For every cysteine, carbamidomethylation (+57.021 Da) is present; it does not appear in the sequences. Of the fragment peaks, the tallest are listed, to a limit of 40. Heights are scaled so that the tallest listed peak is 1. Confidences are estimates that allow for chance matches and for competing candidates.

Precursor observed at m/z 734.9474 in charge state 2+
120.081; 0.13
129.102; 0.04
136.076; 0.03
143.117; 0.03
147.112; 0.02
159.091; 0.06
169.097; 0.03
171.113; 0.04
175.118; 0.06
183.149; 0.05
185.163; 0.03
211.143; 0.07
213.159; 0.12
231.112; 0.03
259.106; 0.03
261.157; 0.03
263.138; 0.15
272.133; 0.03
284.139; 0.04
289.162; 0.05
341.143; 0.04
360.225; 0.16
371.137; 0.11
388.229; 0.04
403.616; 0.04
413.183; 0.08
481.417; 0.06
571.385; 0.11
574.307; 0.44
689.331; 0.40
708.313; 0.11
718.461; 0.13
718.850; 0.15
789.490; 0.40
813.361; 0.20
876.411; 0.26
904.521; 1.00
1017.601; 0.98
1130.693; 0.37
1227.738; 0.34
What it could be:
#1 VAAPLIDAFALVLR | 0.99
Mods: none
Explained intensity: 60%
Cleavages seen: 9 of 13
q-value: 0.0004
From protein: Conserved oligomeric Golgi complex subunit 4 N-terminal domain-containing protein (PPAR00522_LOCUS4862, A0A7S0UPN0)
Observed mass: 1467.880 Da
Order taken from the database: V1-A2, A10-L13
Peak annotations: y8 904.521 | y9 1017.601 | y7 789.490 | y10 1130.693 | y11 1227.738 | y6 718.461 | imm F 120.081 | LV internal 213.159 | y5 571.385 | PL internal 211.143 | y1 175.118 | PL-CO internal 183.149 | b2 171.113 | LV-CO internal 185.163 | AP internal 169.097 | a2 143.117
Probably mixed in: EFGIDPENAFGFWDWVGGR, charge 3, m/z 733.67; its peaks: y3 289.162 | y4 388.229 | y5 574.307 | y6 689.331

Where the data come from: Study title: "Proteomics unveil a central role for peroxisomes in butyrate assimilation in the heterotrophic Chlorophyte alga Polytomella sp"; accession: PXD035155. organism=Polytomella sp. SAG 198.80. Total cell proteins stacked in 12% SDS-PAGE, in-gel trypsin digestion; nanoLC-MS/MS on Ultimate 3000 RSLCnano with C18 column (80 min gradient) and Q Exactive HF; label-free MS1 quantification. Sample conditions: strain: SAG 198.80; material: cells; medium: HAP medium with acetate (1 gC/L); time: exponential growth phase. Enzyme: trypsin. The measurements were made on Q Exactive HF.